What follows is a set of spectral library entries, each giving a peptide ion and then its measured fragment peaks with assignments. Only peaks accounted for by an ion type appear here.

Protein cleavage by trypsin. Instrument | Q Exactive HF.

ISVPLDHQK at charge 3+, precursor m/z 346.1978
129.10 100 y1-H2O
147.11 34 y1
173.13 34 a2
201.12 41 b2
412.23 88 y3
527.26 48 y4
640.34 65 y5
737.40 96 y6
Estimated probability: 99%

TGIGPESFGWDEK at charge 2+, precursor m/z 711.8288
120.08 58 immonium F
129.10 100 y1-H2O
130.09 18 y1-NH3
147.11 38 y1
159.08 32 b2
159.09 23 immonium W
258.14 32 y2-H2O
276.15 24 y2
284.12 22 int(GPE)
391.18 39 y3
577.26 16 y4
634.28 33 y5
781.35 27 y6
868.38 39 y7
997.41 15 y8
1094.47 21 y9
1151.49 32 y10
Estimated probability: 99%

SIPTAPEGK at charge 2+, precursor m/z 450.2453
129.10 76 y1-H2O
130.09 10 y1-NH3
141.10 5 int(AP-CO)
147.11 11 y1
155.08 8 int(TA-H2O)
169.10 6 int(AP)
171.11 20 int(PT-CO)
173.09 5 int(TA)
173.13 100 a2
181.10 19 int(PT-H2O)
186.12 14 y2-H2O
187.11 4 y2-NH3
199.11 18 int(PT)
201.12 8 b2
204.13 44 y2
227.10 16 int(PE)
252.13 15 int(PTA-H2O)
270.14 8 int(PTA)
284.12 11 int(PEG)
298.14 4 int(APE)
315.17 11 y3-H2O
333.18 9 y3
350.19 11 y7 2+
412.22 10 y4-H2O
430.23 93 y4
483.25 5 y5-H2O
496.24 6 int(PTAPE)
501.27 34 y5
602.31 39 y6
699.37 24 y7
Estimated probability: 99%